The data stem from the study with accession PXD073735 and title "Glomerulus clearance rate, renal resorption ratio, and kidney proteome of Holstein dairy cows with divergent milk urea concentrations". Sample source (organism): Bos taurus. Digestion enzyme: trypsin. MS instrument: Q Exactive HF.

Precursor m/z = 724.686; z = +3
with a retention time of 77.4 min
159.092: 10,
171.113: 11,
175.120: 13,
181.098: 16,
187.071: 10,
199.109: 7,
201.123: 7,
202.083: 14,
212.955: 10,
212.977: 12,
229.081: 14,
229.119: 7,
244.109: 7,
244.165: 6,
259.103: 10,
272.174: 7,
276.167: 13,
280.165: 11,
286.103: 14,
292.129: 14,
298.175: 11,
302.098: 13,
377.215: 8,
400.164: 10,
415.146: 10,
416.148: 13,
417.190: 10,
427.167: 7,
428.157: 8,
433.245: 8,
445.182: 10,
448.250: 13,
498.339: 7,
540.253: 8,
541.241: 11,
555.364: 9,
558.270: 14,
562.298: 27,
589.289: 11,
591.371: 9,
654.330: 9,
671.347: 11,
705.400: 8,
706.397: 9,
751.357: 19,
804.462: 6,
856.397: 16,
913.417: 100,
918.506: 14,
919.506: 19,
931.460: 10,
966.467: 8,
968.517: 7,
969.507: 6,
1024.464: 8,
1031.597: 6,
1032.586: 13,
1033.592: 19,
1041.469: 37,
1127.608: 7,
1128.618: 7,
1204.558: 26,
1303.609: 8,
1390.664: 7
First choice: SNGWILPTVYQGMYNATTR [99%]
Mods: none
Chemical formula: C97H146N26O29S
Calculated monoisotopic mass: 2171.0470 Da
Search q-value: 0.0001
Order not fixed by the main ion series: S1-N2, P7-T8, M13-Y14
Assigned peaks: y1 = 175.120, y2 = 276.167, y3 = 377.215, y4 = 448.250, y5 = 562.298, y7 = 856.397, y8 = 913.417, y9 = 1041.469, y10 = 1204.558, y11 = 1303.609, y13²⁺ = 751.357, b2 = 202.083, b3 = 259.103, b4 = 445.182, b5 = 558.270, b6 = 671.347, b9 = 968.517, y9-NH3 = 1024.464, b4-H2O = 427.167, b4-NH3 = 428.157, b5-H2O = 540.253, b5-NH3 = 541.241, b6-NH3 = 654.330, a4 = 417.190, int PT-CO = 171.113, int PT-H2O = 181.098, int PT = 199.109, int TV = 201.123, int GW = 244.109, int PTV-H2O = 280.165, int YQ = 292.129, int PTV = 298.175, imm(W) = 159.092